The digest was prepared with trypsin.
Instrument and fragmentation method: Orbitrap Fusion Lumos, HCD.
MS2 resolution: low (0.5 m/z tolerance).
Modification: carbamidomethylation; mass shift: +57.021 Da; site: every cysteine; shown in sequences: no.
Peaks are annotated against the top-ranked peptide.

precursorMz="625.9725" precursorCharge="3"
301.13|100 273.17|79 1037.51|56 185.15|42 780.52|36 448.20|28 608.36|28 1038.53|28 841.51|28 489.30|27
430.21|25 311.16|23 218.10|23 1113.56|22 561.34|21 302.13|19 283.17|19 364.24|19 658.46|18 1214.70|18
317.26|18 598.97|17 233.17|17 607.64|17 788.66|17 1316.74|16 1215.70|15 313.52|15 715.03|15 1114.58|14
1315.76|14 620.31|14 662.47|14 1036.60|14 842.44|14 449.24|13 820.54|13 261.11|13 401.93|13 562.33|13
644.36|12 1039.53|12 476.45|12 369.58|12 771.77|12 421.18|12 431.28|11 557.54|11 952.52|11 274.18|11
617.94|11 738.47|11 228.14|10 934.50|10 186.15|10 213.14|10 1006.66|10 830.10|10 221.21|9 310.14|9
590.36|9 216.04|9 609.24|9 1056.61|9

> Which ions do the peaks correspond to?
218.10: y2
317.26: y3
489.30: y5
841.51: y8
421.18: y8 2+
1056.61: y10
1113.56: y11
557.54: y11 2+
1214.70: y12
1315.76: y13
658.46: y13 2+
715.03: y14 2+
788.66: y15 2+
301.13: b2
448.20: b3
561.34: b4
662.47: b5
820.54: b7
780.52: b14 2+
830.10: b15 2+
952.52: y9-NH3
598.97: y12-H2O 2+
283.17: b2-H2O
430.21: b3-H2O
644.36: b5-H2O
273.17: a2
620.31: precursor-H2O 3+
842.44: y8 13C
1114.58: y11 13C
1215.70: y12 13C

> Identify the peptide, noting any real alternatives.
HYFLTTGSQSQHGDVAK
Certainty: very strong

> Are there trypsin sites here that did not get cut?
Missed cleavages: none.